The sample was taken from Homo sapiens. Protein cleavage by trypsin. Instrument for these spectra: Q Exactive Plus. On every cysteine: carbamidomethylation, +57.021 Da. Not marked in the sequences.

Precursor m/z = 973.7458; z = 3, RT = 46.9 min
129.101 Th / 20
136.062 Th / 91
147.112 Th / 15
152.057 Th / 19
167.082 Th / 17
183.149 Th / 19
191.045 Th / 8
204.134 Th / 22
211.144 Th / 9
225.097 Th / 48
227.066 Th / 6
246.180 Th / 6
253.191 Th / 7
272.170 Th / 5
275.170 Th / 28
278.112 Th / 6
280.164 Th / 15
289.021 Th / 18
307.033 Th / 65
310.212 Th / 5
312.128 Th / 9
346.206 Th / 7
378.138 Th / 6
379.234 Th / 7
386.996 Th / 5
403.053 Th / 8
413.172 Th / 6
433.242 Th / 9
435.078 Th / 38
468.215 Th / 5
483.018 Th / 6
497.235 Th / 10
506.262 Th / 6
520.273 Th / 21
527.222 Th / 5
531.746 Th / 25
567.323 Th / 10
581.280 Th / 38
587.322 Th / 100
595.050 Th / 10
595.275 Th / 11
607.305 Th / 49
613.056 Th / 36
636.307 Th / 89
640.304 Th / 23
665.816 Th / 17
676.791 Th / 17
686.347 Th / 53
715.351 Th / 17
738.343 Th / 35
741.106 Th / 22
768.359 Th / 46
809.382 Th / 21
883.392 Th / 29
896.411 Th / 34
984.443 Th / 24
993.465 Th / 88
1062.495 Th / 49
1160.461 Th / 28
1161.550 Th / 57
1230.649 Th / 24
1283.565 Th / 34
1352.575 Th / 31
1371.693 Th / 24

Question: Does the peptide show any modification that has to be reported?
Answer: Yes. On the peptide: phosphorylation on S14 and phosphorylation on S18.

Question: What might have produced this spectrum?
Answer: SHSTGGLQDTGNQS[Phospho]PLVS[Phospho]PSAMSSSAAGK - near certain, 99%

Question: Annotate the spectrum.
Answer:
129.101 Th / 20 y1-H2O
136.062 Th / 91 unknown
147.112 Th / 15 y1
152.057 Th / 19 unknown
167.082 Th / 17 unknown
183.149 Th / 19 internal PL-CO
191.045 Th / 8 unknown
204.134 Th / 22 y2
211.144 Th / 9 internal PL
225.097 Th / 48 b2
227.066 Th / 6 unknown
246.180 Th / 6 unknown
253.191 Th / 7 unknown
272.170 Th / 5 unknown
275.170 Th / 28 y3
278.112 Th / 6 unknown
280.164 Th / 15 unknown
289.021 Th / 18 unknown
307.033 Th / 65 unknown
310.212 Th / 5 internal PLV
312.128 Th / 9 b3
346.206 Th / 7 y4
378.138 Th / 6 internal S[Phospho]PL
379.234 Th / 7 unknown
386.996 Th / 5 unknown
403.053 Th / 8 unknown
413.172 Th / 6 b4
433.242 Th / 9 y5
435.078 Th / 38 unknown
468.215 Th / 5 unknown
483.018 Th / 6 unknown
497.235 Th / 10 y11^2
506.262 Th / 6 unknown
520.273 Th / 21 y6
527.222 Th / 5 b6
531.746 Th / 25 y12-H3PO4^2
567.323 Th / 10 unknown
581.280 Th / 38 y13-H3PO4^2
587.322 Th / 100 unknown
595.050 Th / 10 unknown
595.275 Th / 11 unknown
607.305 Th / 49 y7
613.056 Th / 36 unknown
636.307 Th / 89 unknown
640.304 Th / 23 b7
665.816 Th / 17 unknown
676.791 Th / 17 b14-H3PO4^2
686.347 Th / 53 y15-H3PO4^2
715.351 Th / 17 unknown
738.343 Th / 35 y8
741.106 Th / 22 unknown
768.359 Th / 46 b8
809.382 Th / 21 y9
883.392 Th / 29 b9
896.411 Th / 34 y10
984.443 Th / 24 b10
993.465 Th / 88 y11
1062.495 Th / 49 y12-H3PO4
1160.461 Th / 28 y12
1161.550 Th / 57 y13-H3PO4
1230.649 Th / 24 unknown
1283.565 Th / 34 b13
1352.575 Th / 31 b14-H3PO4
1371.693 Th / 24 y15-H3PO4

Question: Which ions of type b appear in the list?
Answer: b2, b3, b4, b6, b7, b8, b9, b10 and b13.

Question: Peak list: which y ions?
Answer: y1, y2, y3, y4, y5, y6, y7, y8, y9, y10, y11 and y12.

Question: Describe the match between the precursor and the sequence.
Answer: Calculation gives m/z 973.7458, hence an error of 0.0 ppm.

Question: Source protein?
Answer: Neuron navigator 3 (NAV3, Q8IVL0), residues 1446 to 1474.